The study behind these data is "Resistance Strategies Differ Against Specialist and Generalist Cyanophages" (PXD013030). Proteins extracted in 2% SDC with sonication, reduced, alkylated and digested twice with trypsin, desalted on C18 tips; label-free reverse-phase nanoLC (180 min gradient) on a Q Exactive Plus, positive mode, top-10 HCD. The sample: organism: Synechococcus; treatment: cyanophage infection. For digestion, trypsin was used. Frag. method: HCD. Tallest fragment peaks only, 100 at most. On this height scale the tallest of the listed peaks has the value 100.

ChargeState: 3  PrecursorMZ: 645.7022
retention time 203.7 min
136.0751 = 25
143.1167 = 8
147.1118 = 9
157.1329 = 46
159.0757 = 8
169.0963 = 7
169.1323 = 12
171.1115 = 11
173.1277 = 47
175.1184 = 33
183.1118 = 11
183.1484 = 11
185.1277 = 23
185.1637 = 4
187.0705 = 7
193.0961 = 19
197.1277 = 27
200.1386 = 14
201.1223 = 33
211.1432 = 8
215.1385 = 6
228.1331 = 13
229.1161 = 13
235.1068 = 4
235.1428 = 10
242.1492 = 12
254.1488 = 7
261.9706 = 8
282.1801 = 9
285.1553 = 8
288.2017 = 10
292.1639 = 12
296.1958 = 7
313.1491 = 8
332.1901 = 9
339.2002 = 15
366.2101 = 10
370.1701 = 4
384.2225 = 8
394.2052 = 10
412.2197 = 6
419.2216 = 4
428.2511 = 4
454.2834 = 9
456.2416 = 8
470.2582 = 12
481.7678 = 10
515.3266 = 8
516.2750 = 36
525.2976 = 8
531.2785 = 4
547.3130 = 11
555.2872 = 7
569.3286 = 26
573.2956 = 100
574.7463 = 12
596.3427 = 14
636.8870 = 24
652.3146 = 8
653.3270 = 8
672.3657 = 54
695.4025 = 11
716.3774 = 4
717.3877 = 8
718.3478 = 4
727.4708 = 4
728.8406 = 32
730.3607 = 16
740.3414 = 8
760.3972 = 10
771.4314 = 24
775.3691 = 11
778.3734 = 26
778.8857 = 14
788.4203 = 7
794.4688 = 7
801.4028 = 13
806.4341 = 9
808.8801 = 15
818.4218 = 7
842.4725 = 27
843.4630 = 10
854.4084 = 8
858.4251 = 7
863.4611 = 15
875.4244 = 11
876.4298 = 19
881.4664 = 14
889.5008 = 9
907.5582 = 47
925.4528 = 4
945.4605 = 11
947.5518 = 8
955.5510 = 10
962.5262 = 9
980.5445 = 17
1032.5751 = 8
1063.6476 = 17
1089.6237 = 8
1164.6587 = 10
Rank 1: LDLQVPAGSVLAVVGPSGAGK (secure, 99%)
PTMs: none
Calculated mass: 1934.0837 Da
Backbone bonds with an ion: 13 of 20
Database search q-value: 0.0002
Measured neutral mass: 1934.085 Da
Fragment ions: 147.1118 y1, 201.1223 a2, 229.1161 b2, 254.1488 int. VGP, 313.1491 int. PAGS, 332.1901 y4, 370.1701 int. PSGAG, 412.2197 int. PAGSV, 419.2216 y5, 456.2416 int. DLQV, 470.2582 b4, 516.2750 y6, 525.2976 int. PAGSVL, 555.2872 y7-H2O, 569.3286 b5, 573.2956 y7, 672.3657 y8, 771.4314 y9, 842.4725 y10, 863.4611 b9-H2O, 881.4664 b9, 955.5510 y11, 962.5262 b10-H2O, 980.5445 b10, 1164.6587 b12